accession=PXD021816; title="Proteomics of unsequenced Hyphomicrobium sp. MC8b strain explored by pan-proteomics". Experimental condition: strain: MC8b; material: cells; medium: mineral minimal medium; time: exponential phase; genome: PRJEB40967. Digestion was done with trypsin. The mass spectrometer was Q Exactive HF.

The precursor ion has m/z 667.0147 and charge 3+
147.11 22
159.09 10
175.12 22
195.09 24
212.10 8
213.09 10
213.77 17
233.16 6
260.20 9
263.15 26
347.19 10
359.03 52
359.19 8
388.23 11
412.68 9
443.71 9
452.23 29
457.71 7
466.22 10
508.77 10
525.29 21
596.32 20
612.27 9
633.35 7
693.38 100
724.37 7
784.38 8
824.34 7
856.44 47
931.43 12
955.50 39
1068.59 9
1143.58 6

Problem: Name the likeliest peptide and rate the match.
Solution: HGFKANEFIVYPAHGVGR (99%)

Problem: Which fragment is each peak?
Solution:
175.12: y1 +R
388.23: y4 +GVG
525.29: y5 +H
263.15: y5²⁺
596.32: y6 +A
693.38: y7 +P
347.19: y7²⁺
856.44: y8 +Y
955.50: y9 +V
1068.59: y10 +I
195.09: b2 +HG
784.38: b7
931.43: b8 +F
466.22: b8²⁺
1143.58: b10 +IV
457.71: b8-NH3²⁺

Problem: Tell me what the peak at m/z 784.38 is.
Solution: Ion b7 is the peak at m/z 784.38: the first 7 residues (HGFKANE), charge 1+.

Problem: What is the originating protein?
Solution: CarD family transcriptional regulator (HYPDE_38968, N0B8U9, Hyphomicrobium denitrificans), residues 192 to 209.

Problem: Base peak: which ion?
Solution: The ion y7 gives the peak at m/z 693.38; it corresponds to the last 7 residues (PAHGVGR), charge 1+.

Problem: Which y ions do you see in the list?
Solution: y1, y4, y5, y6, y7, y8, y9 and y10.